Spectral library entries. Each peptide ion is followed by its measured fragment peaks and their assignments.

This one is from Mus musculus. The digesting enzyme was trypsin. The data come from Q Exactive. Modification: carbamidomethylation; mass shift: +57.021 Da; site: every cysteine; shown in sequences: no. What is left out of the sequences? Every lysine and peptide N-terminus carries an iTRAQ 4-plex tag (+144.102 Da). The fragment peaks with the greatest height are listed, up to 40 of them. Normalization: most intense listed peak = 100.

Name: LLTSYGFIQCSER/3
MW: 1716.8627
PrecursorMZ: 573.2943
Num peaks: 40
120.081 100 immonium F
136.076 48 immonium Y
145.108 26 intact tag
175.119 40 y1
228.182 12
245.153 13
258.193 19 b1
278.175 19
291.215 56
331.140 12 y5-H2O++
371.278 17 b2
388.232 15
391.193 19 y3
391.259 10
405.258 76
454.315 17 b3-H2O
460.289 10
472.324 14 b3
476.296 43
486.280 12
487.262 9
523.336 18
541.347 30 b4-H2O
551.224 56 y4
555.337 18
556.322 25
559.358 28 b4
661.272 14 y5-H2O
662.257 29 y5-NH3
679.283 89 y5
694.425 9
704.410 16 b5-H2O
761.432 9 b6-H2O
779.442 72 b6
792.367 43 y6
839.386 10
898.517 14 a7
926.511 12 b7
996.456 10 y8
1002.449 17
Confidence: near certain, 99%

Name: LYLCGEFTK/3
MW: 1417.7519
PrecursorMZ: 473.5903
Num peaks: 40
102.055 16 immonium E
110.071 12
120.081 100 immonium F
133.043 19 immonium C(cam)
136.076 37 immonium Y
145.108 33 intact tag
158.092 7
159.092 15
170.045 8
175.119 27
183.149 9
187.071 11 internal-GE
230.198 12 a1
246.156 7
258.193 31 b1
274.151 7
291.215 86 y1
302.185 11
333.670 11
374.221 6
375.216 11
392.263 77 y2
402.246 10
404.208 7
421.257 60 b2
429.259 8
438.285 7
445.291 8
477.226 9
506.347 18 a3
521.320 8 y3-H2O
534.341 35 b3
535.249 9
539.332 40 y3
551.367 10
603.365 20
707.386 7 y5-H2O
725.395 7 y5
751.394 10 b5
800.509 7
Confidence: near certain, 99%

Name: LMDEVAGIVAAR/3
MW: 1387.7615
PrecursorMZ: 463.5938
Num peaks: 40
110.071 41
120.081 12
143.118 18 internal-VA-CO
145.108 20 intact tag
149.045 20
156.077 86
158.092 12 y1-NH3
171.113 13 internal-VA
175.119 35 y1
229.129 14 y2-NH3
242.150 9 internal-AGI
258.193 23 b1
291.214 28
300.167 12 y3-NH3
317.193 35 y3
341.017 35
342.018 84
343.015 28
348.236 17
359.028 34
360.028 72
361.025 21
371.278 9
372.280 14
389.235 9 b2
416.261 73 y4
430.088 27
431.085 9
470.346 13
471.349 27
504.260 80 b3
529.347 11 y5
541.383 17
542.386 40
586.367 55 y6
605.309 16 a4
633.303 100 b4
657.405 34 y7
732.372 24 b5
860.430 10 b7
Confidence: near certain, 99%

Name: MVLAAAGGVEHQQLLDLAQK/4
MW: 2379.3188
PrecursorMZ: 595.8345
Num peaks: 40
110.071 14 immonium H
145.108 21 intact tag
175.119 14
201.123 20 internal-VE-CO
229.118 15 internal-VE
276.149 27 b1
291.214 92 y1
348.237 10
375.218 46 b2
401.263 36 y2-H2O
402.245 77 y2-NH3
419.273 60 y2
460.307 15 a3
488.302 72 b3
490.310 100 y3
520.288 24
553.289 11
558.374 36
559.338 93 b4
590.817 17 b11++
599.329 17
603.394 29 y4
630.376 84 b5
654.845 38 b12++
663.359 18
679.314 13
701.411 23 b6
704.878 14
718.423 40 y5
718.875 87 b13++
735.379 10
736.332 14
775.417 27 b14++
815.455 19 b8
831.510 10 y6
841.418 11
889.472 28 b16++
1043.567 14 b10
1045.507 34
1077.528 13
Confidence: near certain, 99%

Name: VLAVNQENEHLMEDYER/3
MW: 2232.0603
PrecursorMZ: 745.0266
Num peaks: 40
102.055 5 immonium E
110.071 38 immonium H
136.076 9 immonium Y
145.109 100 intact tag
158.093 5 y1-NH3
175.119 39 y1
185.165 5
213.160 8
216.182 9 a1
223.155 6 internal-HL-CO
226.083 5
230.198 26
243.109 7 internal-NQ
244.177 15 b1
249.098 5
251.150 8 internal-HL
258.193 67
284.196 5 internal-LAV
291.214 12
357.262 14 b2
371.277 31
374.157 27
388.267 6
389.289 7
400.304 5 a3
428.299 48 b3
467.225 42 y3
487.241 39
517.384 5
527.368 27 b4
582.251 12 y4
641.411 12 b5
711.296 11 y5
769.468 9 b6
842.335 41 y6
898.510 5 b7
955.419 35 y7
1092.477 18 y8
1221.515 5 y9
1335.562 6 y10
Confidence: near certain, 99%

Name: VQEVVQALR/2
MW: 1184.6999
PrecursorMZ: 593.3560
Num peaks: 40
110.071 23
120.081 16
132.069 8
136.076 29
145.108 44 intact tag
158.092 9 y1-NH3
175.119 55 y1
197.128 10
203.107 16
216.182 16 a1
228.134 8 internal-VQ
243.095 9
244.177 15 b1
246.156 19
271.176 8 y2-NH3
285.009 10
288.202 8 y2
291.214 21
354.127 9
355.069 17
357.177 13 internal-QEV
358.221 11
372.235 8 b2
402.246 7
457.288 20
470.272 15 y4-NH3
501.279 26 b3
584.845 7 precursor-NH3++
586.367 22 y5
600.348 20 b4
633.338 9
685.437 24 y6
699.414 11 b5
814.479 31 y7
827.471 11 b6
870.358 14
925.513 13 y8-NH3
942.537 95 y8
1041.605 100
1048.495 11
Confidence: near certain, 99%